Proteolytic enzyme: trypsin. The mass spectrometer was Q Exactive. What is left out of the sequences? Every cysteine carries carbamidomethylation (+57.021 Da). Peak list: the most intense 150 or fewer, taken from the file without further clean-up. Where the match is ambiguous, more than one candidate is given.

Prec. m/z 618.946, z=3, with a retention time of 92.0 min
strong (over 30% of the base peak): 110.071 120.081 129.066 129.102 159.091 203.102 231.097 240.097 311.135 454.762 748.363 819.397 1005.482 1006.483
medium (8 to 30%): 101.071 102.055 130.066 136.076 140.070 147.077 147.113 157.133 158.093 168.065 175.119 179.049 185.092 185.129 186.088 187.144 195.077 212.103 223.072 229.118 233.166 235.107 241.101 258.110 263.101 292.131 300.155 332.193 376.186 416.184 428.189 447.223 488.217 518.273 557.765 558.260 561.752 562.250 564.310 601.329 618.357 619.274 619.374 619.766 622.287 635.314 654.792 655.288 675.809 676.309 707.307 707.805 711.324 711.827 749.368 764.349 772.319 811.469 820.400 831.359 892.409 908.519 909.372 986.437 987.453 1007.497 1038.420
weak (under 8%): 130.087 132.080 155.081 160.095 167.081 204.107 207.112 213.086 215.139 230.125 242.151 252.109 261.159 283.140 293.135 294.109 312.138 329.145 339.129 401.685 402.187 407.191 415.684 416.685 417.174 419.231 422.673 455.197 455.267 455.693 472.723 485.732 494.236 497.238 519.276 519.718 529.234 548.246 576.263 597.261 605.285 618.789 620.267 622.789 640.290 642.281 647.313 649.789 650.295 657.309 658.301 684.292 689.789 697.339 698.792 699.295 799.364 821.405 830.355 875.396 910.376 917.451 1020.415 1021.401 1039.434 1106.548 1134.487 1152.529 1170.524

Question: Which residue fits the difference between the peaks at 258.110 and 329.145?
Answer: A gap of 71.035 fits alanine (A), residue mass 71.037.

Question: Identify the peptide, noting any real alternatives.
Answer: EQALDFIEHDQTHNAS
Probability: 99%

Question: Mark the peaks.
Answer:
101.07 → immonium Q
102.06 → a1
110.07 → immonium H
120.08 → immonium F
240.10 → b2-H2O
241.10 → b2-H2O iso1
258.11 → b2
300.16 → ALD internal
311.14 → b3-H2O
312.14 → b3-H2O iso1
329.15 → b3
376.19 → LDF internal
428.19 → y4
447.22 → ALDF internal
455.20 → y8^2+
519.72 → y9^2+
529.23 → y5
576.26 → y10^2+
649.79 → y11^2+
650.30 → y11^2+ iso1
654.79 → b11-H2O^2+
655.29 → b11-H2O^2+ iso1
698.79 → y12-NH3^2+
699.30 → y12-NH3^2+ iso1
707.31 → y12^2+
707.81 → y12^2+ iso1
772.32 → y7
799.36 → y14^2+
831.36 → b14-NH3^2+
875.40 → b15^2+
909.37 → y8
910.38 → y8 iso1
1020.42 → y9-H2O
1021.40 → y9-NH3
1038.42 → y9
1134.49 → y10-NH3
Apparently also in the isolation window: TEWATEWGGAK (2+), giving y1 147.11, b2 231.10, y4 332.19, b3 417.17, b4 488.22, y5 518.27, y6 647.31, y7 748.36, y8 819.40, y9 1005.48